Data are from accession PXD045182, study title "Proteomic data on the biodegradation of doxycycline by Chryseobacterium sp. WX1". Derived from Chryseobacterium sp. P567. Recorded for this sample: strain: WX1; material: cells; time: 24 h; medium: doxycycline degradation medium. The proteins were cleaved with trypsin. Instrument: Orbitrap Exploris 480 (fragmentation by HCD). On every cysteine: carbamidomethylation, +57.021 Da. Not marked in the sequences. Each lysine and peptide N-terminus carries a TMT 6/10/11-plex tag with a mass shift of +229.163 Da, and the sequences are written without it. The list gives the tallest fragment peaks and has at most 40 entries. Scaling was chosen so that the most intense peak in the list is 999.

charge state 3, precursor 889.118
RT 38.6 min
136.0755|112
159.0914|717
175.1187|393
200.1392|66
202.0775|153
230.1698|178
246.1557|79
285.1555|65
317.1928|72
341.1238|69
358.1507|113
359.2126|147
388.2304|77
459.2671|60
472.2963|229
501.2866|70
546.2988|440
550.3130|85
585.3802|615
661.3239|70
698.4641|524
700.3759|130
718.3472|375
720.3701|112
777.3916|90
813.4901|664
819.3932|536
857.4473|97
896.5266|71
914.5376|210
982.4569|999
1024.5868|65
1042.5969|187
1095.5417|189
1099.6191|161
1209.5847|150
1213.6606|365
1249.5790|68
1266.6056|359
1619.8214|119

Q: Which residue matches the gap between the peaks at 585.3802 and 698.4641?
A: Gap of 113.0839 observed, consistent with residue mass 113.0841 for leucine or isoleucine (L/I).

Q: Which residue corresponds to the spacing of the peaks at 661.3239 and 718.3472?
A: The two peaks differ by 57.0233; this matches glycine (G), residue mass 57.0215.

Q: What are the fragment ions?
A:
982.4569 y10
159.0914 W immonium
813.4901 b5
585.3802 b3
819.3932 y9
698.4641 b4
546.2988 y6
175.1187 y1
718.3472 y8
1213.6606 b9
1266.6056 y13
472.2963 b2
914.5376 b6
1095.5417 y11
1042.5969 b7
230.1698 intact tag
1099.6191 b8
1209.5847 y12
359.2126 b1
358.1507 GNW internal
136.0755 Y immonium
246.1557 y2
388.2304 y4
317.1928 y3
896.5266 b6-H2O
661.3239 y7
1249.5790 y13-NH3
1024.5868 b7-H2O
285.1555 GNI internal
459.2671 y5

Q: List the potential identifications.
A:
1) ELLIDTQGNWGNIYTGDSAAAAR, probability 0.99

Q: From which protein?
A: DNA gyrase/topoisomerase IV subunit A (EU348_10420, A0A411DMK3, Chryseobacterium indologenes), residues 95 to 117 (not unique: other genes encoding it, 5).

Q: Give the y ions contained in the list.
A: y1, y2, y3, y4, y5, y6, y7, y8, y9, y10, y11, y12 and y13.